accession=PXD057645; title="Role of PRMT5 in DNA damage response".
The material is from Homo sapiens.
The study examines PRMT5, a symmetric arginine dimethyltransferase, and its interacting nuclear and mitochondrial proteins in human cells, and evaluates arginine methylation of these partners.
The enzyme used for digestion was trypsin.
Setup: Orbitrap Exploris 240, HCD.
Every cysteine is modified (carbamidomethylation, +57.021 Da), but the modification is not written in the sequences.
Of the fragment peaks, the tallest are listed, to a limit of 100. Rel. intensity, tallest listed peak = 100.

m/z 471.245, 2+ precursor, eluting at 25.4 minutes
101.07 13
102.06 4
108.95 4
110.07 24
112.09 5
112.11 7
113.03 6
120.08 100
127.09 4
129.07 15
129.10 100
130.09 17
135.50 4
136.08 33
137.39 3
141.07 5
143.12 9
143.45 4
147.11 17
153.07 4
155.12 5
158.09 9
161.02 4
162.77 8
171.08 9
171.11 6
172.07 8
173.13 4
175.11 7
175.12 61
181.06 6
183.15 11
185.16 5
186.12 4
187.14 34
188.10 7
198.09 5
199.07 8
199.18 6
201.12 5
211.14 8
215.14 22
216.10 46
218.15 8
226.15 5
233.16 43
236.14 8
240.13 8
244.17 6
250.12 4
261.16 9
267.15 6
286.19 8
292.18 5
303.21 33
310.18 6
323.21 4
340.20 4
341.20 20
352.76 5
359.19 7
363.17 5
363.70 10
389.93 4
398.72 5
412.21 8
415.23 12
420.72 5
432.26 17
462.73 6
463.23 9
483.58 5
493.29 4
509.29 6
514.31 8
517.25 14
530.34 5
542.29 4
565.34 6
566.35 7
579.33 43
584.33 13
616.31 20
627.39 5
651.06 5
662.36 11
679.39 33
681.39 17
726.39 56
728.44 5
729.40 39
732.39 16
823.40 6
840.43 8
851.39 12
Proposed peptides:
1) TNFFEKR	0.99
PTMs: none; Molecular formula: C43H64N12O12; Calculated mass: 940.4767 Da; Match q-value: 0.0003
Peak labels:
102.06: Imm-E
112.09: Imm-R-NH3
120.08: Imm-F
158.09: y1-NH3
175.12: y1
188.10: a2
198.09: b2-H2O
199.07: b2-NH3
216.10: b2
286.19: y2-NH3
303.21: y2
363.17: b3
363.70: y5++
412.21: y6-NH3++
415.23: y3-NH3
420.72: y6++
432.26: y3
462.73: precursor-NH3++
579.33: y4
726.39: y5
823.40: y6-NH3
840.43: y6